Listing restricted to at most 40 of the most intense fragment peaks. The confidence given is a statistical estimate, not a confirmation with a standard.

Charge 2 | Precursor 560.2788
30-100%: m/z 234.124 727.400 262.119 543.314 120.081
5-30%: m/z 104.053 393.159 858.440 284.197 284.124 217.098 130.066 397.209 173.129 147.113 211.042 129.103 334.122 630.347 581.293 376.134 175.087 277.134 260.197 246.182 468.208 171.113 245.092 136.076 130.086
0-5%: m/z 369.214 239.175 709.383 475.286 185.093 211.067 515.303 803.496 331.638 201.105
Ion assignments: 147.113 = y1 | 260.197 = y2 | 543.314 = y5 | 630.347 = y6 | 727.400 = y7 | 858.440 = y8 | 262.119 = b2 | 393.159 = b3 | 129.103 = y1-H2O | 130.086 = y1-NH3 | 709.383 = y7-H2O | 245.092 = b2-NH3 | 376.134 = b3-NH3 | 234.124 = a2 | 185.093 = internal PS | 284.124 = internal PGE | 397.209 = internal PGEI | 468.208 = internal PSPGE | 581.293 = internal PSPGEI | 104.053 = Imm-M | 120.081 = Imm-F
Rank 1: NFMPSPGEIK, 99%
Mods: none | Calculated mass: 1118.5430 Da | Error: +0.0 ppm | Backbone bonds with an ion: 6 of 9 | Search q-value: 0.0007 | Species: Bacillus subtilis

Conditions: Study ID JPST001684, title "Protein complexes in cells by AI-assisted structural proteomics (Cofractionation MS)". The sample is from Bacillus subtilis subsp. subtilis str. 168. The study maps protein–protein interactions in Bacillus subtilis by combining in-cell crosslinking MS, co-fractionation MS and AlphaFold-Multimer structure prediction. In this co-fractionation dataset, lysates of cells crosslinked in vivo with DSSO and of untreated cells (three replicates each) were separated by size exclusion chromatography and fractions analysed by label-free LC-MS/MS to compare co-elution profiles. Conditions of this sample: strain: 168. The digesting enzyme was trypsin. Mass spectrometer used: Q Exactive.